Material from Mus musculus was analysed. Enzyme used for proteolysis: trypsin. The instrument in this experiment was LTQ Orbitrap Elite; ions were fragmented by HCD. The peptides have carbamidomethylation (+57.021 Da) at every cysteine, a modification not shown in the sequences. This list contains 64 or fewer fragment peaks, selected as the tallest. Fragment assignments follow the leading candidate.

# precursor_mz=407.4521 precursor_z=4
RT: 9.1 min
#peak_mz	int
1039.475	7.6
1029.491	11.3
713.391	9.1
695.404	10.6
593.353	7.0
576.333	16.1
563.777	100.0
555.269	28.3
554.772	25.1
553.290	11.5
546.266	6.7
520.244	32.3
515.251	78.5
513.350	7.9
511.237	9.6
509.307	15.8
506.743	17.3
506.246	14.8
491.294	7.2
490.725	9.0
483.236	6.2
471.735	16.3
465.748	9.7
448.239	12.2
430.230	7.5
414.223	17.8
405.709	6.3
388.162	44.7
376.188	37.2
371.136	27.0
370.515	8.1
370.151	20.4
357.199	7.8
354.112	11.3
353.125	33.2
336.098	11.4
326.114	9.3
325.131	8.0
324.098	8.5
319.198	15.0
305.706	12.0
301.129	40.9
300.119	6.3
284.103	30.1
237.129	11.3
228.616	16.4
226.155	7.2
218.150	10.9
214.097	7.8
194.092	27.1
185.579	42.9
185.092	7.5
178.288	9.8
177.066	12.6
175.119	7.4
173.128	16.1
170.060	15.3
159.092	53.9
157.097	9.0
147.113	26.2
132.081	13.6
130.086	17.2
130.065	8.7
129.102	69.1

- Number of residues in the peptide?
  It contains 14 residues.

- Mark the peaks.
  - y1 +K, 147.113
- y2 +A, 218.150
- y3 +T, 319.198
- y4 +E, 448.239
- y5 +K, 576.333
- y6 +H, 713.391
- y6++, 357.199
- y7++ +N, 414.223
- y8++ +D, 471.735
- y9 +S, 1029.491
- y9++, 515.251
- y10++ +P, 563.777
- y10+++, 376.188
- b2 +WN, 301.129
- b3 +S, 388.162
- y1-H2O, 129.102
- y1-NH3, 130.086
- y4-H2O, 430.230
- y7-NH3++, 405.709
- y9-H2O++, 506.246
- y9-NH3++, 506.743
- y10-H2O++, 554.772
- y10-NH3++, 555.269
- b2-NH3, 284.103
- b3-H2O, 370.151
- b3-NH3, 371.136
- b4-H2O, 483.236
- internal PS-CO, 157.097
- internal PS, 185.092
- internal PSD, 300.119
- imm W, 159.092

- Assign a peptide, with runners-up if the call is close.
  WNSLPSDNHKETAK (very high)

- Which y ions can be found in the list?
  y1, y2, y3, y4, y5, y6, y7, y8, y9 and y10.